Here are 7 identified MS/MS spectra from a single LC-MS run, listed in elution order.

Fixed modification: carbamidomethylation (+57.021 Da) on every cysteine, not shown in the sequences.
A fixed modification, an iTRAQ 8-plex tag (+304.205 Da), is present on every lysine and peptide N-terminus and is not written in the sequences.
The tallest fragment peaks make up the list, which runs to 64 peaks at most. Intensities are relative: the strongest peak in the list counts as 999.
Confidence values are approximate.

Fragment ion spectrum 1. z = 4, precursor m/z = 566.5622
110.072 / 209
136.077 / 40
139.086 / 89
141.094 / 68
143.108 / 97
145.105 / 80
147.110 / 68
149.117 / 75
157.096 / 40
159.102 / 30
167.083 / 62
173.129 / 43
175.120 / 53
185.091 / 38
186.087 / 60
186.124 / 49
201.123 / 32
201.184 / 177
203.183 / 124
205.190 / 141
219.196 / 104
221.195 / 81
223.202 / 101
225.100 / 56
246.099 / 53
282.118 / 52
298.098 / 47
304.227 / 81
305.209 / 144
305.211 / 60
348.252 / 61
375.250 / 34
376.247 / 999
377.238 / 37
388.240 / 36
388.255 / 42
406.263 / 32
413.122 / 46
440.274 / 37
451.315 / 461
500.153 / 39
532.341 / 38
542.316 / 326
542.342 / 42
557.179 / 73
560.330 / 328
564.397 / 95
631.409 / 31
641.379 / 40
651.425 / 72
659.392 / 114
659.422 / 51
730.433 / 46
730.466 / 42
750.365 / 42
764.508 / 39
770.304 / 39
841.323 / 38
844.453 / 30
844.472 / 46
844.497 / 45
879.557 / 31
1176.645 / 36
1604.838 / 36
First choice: APSVANVGSHCDLSLK
Conf.: firm
Matched intensity: 59% | Species: Felis catus | Residues the ladder does not order: P2-S3, V7-S9, H10-C11
Assignments: imm. H 110.072, int(VG) 157.096, int(LS-28) 173.129, int(PS) 185.091, int(AN) 186.087, int(LS) 201.123, int(GSH) 282.118, intact tag 305.211, a1 348.252, b1 376.247, int(HCD) 413.122, y5(2+) 440.274, y1 451.315, int(SHCD) 500.153, a3 532.341, b3-18 542.316, b3 560.330, y2 564.397, b4-18 641.379, y3 651.425, b4 659.392, b5 730.433, b12(2+) 750.365, y4 764.508, b6 844.472, y5 879.557, y7 1176.645, y12 1604.838

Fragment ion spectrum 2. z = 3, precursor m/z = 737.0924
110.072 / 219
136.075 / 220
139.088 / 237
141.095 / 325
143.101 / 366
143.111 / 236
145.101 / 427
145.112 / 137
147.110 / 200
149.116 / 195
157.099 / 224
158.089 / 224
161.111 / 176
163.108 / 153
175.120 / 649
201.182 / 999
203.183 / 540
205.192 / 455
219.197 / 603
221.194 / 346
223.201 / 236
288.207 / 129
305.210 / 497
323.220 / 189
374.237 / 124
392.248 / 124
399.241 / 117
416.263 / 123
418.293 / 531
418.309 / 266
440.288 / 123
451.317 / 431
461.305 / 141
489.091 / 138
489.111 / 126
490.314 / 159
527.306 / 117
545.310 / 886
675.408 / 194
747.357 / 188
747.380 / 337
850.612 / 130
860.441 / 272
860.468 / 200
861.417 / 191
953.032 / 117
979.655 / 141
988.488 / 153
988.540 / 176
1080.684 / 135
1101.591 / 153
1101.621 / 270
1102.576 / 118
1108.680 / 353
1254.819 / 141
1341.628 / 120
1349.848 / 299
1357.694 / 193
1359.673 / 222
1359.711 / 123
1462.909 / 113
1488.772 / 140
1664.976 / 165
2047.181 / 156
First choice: LKEELQLSDEQLR
Conf.: firm
Matched intensity: 32% | Species: Felis catus | Residues the ladder does not order: S8-D9
Assignments: y1 175.120, y2 288.207, y3-17 399.241, y3 416.263, b1 418.293, b3(2+) 490.314, y4 545.310, b6(2+) 675.408, y6 747.357, b2 850.612, y7 860.441, b11-17(2+) 953.032, b3 979.655, y8 988.488, a4 1080.684, y9 1101.591, b4 1108.680, b6 1349.848, y11 1359.673, b7 1462.909, b9 1664.976

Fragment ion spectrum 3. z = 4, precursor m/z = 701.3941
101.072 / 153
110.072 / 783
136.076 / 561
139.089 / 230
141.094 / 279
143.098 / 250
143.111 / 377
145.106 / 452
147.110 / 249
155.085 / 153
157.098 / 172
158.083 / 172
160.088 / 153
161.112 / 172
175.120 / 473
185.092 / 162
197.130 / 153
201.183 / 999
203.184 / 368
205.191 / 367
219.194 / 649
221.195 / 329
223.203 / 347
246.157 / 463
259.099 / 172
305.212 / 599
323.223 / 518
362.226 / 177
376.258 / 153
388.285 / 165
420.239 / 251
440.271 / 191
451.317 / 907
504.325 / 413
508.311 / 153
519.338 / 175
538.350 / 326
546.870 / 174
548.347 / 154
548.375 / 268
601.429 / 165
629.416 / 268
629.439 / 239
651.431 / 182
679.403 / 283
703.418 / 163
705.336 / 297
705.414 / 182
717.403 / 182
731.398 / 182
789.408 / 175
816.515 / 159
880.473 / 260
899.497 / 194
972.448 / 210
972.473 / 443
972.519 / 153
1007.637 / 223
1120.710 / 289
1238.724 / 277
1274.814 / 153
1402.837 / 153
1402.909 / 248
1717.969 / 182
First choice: KGVNLPGTQVDLPGLSEQDAR
Conf.: good
Matched intensity: 17% | Residues the ladder does not order: K1-N4, P6-G7, T8-L12, P13-D19
Assignments: imm. Q 101.072, y1 175.120, y2 246.157, intact tag 305.212, b4(2+) 504.325, y9 972.473, b4 1007.637, b5 1120.710, b7 1274.814

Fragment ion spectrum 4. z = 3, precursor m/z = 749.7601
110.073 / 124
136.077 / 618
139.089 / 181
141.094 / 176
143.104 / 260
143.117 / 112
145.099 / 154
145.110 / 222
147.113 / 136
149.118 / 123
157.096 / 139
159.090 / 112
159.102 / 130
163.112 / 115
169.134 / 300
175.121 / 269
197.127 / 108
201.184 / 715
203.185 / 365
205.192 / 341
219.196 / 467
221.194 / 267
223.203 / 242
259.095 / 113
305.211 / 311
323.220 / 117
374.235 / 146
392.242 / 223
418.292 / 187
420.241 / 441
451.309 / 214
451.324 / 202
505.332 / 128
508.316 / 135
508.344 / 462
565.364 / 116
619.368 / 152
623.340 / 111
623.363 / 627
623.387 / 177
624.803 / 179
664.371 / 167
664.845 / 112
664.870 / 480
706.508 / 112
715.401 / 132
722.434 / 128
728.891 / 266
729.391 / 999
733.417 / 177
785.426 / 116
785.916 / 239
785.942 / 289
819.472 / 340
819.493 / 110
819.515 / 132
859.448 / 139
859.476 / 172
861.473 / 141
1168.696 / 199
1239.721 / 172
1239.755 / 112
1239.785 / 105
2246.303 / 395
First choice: SLNNQFASFIDKVR
Conf.: good
Matched intensity: 13% | Species: Homo sapiens | Residues the ladder does not order: S8-V13
Assignments: y1 175.121, intact tag 305.211, b1 392.242, b2 505.332, b3 619.368, b4-18 715.401, b4 733.417, b5 861.473, y7 1168.696, y8 1239.721

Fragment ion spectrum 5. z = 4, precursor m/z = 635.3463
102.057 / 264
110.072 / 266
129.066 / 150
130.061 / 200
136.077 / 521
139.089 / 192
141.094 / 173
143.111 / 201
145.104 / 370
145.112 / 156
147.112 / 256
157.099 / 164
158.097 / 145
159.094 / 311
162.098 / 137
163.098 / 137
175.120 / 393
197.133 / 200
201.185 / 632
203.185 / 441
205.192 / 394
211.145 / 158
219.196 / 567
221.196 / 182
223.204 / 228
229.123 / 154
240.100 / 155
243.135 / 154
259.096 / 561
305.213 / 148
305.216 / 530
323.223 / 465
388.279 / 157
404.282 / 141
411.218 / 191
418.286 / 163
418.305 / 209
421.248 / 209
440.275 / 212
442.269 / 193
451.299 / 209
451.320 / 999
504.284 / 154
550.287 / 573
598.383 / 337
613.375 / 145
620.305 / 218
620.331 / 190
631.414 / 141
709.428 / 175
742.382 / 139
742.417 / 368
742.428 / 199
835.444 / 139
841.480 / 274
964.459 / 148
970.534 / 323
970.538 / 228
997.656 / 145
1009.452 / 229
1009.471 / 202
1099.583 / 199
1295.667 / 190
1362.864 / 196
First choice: HTQAVEELTEQLEQFK
Conf.: good
Matched intensity: 27% | Species: Felis catus | Residues the ladder does not order: T2-A4, L8-Q14
Assignments: imm. E 102.057, imm. H 110.072, intact tag 305.213, b5(2+) 421.248, b1 442.269, y1 451.320, b7(2+) 550.287, y2 598.383, y3-17 709.428, b4 742.417, b5 841.480, b6 970.534, b7 1099.583, b9-18 1295.667

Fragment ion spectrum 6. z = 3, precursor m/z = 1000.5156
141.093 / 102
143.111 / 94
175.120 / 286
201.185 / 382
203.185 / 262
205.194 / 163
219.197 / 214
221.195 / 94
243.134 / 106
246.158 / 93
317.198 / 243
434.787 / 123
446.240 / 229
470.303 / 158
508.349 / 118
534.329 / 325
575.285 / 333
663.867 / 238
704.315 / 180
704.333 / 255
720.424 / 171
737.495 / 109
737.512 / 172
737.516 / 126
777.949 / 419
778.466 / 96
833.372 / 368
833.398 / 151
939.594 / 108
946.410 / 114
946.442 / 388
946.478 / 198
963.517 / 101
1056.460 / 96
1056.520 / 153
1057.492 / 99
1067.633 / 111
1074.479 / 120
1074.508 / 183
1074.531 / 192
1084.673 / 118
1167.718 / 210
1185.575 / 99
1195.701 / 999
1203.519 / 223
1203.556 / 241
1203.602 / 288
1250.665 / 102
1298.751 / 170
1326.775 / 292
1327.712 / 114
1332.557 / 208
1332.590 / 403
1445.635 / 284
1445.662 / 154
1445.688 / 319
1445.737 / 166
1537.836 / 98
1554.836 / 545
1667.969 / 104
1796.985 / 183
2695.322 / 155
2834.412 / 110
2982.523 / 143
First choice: KMAQQMLDLEEQLEEEEAAR
Conf.: firm
Matched intensity: 57% | Species: Felis catus | Residues the ladder does not order: none
Assignments: y1 175.120, int(LE) 243.134, y2 246.158, y3 317.198, b2(2+) 434.787, y4 446.240, b3(2+) 470.303, b4(2+) 534.329, y5 575.285, b6(2+) 663.867, y6 704.315, b7(2+) 720.424, b1 737.512, y7 833.372, b3 939.594, y8 946.442, b11(2+) 963.517, y9-17 1057.492, b4 1067.633, y9 1074.508, a5 1167.718, b5 1195.701, y10 1203.556, a6 1298.751, b6 1326.775, y11 1332.590, y12 1445.688, b8-17 1537.836, b8 1554.836, b9 1667.969, b10 1796.985

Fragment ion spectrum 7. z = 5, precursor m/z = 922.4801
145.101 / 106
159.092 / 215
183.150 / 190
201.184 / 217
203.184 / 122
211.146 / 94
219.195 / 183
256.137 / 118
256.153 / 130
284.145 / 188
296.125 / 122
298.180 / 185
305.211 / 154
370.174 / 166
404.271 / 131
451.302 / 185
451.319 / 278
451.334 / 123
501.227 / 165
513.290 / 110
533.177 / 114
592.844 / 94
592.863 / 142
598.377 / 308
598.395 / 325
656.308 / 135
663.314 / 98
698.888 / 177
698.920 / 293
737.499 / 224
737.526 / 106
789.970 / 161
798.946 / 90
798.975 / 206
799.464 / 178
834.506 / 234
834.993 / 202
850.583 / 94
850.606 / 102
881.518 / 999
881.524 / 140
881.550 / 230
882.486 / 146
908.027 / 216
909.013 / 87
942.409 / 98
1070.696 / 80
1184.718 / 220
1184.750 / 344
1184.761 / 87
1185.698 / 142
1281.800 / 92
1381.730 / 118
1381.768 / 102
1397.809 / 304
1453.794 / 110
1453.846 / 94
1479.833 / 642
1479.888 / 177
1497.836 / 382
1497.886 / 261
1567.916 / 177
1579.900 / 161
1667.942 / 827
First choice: KIGYNPDTVAFVPISGWNGDNMLEPSANMPWFK
Conf.: good
Matched intensity: 52% | Species: Felis catus | Residues the ladder does not order: G3-Y4, V12-E24, P25-M29, P30-W31
Assignments: imm. W 159.092, int(PI-28) 183.150, int(PI) 211.146, int(PW) 284.145, int(PIS) 298.180, int(PSAN) 370.174, y1 451.319, b5(2+) 592.863, y2 598.395, b7(2+) 698.920, b1 737.526, b9-18(2+) 789.970, b9(2+) 798.975, b10(2+) 834.506, b2 850.606, y4 881.518, b11(2+) 908.027, b4 1070.696, b5 1184.718, b6 1281.800, y9 1381.730, b8-18 1479.833, b8 1497.836, b9-17 1579.900, b10 1667.942

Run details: Taxon: Felis catus. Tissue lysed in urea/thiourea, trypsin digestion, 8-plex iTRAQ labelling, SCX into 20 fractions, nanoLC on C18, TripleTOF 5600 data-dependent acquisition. The sample: time: 7 days post-infection. Proteins were subjected to digestion with trypsin. These spectra were measured on TripleTOF 5600.